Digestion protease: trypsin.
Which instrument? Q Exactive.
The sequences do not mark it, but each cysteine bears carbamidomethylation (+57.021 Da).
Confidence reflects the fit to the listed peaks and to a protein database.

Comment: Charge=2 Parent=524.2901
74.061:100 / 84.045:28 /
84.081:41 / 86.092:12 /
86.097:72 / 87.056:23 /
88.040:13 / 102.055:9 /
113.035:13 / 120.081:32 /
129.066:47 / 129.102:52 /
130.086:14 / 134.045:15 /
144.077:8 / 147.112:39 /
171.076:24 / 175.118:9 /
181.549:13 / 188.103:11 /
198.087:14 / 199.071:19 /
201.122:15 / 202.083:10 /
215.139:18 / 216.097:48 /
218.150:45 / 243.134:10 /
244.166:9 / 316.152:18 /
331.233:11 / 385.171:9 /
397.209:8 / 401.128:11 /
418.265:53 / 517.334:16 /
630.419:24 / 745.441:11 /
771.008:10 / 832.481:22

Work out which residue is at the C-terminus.
The residue is lysine (K).

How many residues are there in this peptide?
The peptide has 10 residues.

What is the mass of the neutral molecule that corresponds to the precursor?
The value is 1046.566 Da, the product of (m/z − 1.00728) and 2.

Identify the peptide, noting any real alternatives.
1. TNSDLVSLAK (99%)

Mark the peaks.
- 74.061: a1
- 86.097: imm(L/I)
- 418.265: y4
- 129.102: y1-H2O
- 216.097: b2
- 218.150: y2
- 84.081: imm(K-NH3)
- 147.112: y1
- 630.419: y6
- 87.056: imm(N)
- 832.481: y8
- 199.071: b2-NH3
- 316.152: int(SDL)
- 517.334: y5
- 201.122: y2-NH3
- 130.086: y1-NH3
- 198.087: b2-H2O
- 88.040: imm(D)
- 188.103: a2
- 401.128: b4-NH3
- 745.441: y7
- 331.233: y3
- 202.083: int(NS)

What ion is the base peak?
Peak m/z 74.061 -> a1: the first residue (T), charge 1+, minus CO.

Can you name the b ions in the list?
b2.

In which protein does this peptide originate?
Carbonyl reductase [NADPH] 2 (Cbr2, P08074), residues 40 to 49.

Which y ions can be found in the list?
y1, y2, y3, y4, y5, y6, y7 and y8.